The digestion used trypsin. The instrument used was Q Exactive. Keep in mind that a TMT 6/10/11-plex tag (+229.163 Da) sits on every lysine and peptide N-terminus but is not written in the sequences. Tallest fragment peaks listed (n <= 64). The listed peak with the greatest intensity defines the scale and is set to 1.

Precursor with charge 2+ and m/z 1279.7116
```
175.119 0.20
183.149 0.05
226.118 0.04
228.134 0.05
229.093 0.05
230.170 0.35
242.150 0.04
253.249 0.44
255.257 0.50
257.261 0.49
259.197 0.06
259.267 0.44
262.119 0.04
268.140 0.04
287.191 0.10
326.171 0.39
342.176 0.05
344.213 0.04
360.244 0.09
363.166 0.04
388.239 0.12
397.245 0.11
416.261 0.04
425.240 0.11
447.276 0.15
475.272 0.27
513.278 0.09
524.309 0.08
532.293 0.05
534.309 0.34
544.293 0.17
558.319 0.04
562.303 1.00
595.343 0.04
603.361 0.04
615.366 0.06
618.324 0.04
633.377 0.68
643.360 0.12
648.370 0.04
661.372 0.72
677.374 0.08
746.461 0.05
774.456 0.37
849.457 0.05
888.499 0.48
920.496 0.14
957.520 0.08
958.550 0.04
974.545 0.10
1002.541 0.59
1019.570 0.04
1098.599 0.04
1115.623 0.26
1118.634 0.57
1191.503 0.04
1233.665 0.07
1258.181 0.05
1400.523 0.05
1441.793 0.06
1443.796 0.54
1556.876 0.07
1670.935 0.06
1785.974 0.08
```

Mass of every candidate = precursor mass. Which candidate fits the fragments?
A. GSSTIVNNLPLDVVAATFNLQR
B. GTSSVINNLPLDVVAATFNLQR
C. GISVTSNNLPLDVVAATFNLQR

Choose B, GTSSVINNLPLDVVAATFNLQR.

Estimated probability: 0.99
Assignments: 175.119 y1, 416.261 y3, 677.374 y5, 849.457 y7, 920.496 y8, 1019.570 y9, 1118.634 y10, 1233.665 y11, 1443.796 y13, 1556.876 y14, 1670.935 y15, 287.191 b1, 388.239 b2, 475.272 b3, 562.303 b4, 661.372 b5, 774.456 b6, 888.499 b7, 1002.541 b8, 1115.623 b9, 513.278 y4-17, 544.293 b4-18, 643.360 b5-18, 1098.599 b9-17, 259.197 a1, 360.244 a2, 447.276 a3, 534.309 a4, 633.377 a5, 746.461 a6, 974.545 a8, 228.134 int. IN, 229.093 int. NN, 242.150 int. LQ, 262.119 int. FN, 326.171 int. PLD, 342.176 int. INN, 363.166 int. TFN, 425.240 int. PLDV, 524.309 int. PLDVV, 595.343 int. PLDVVA, 230.170 intact tag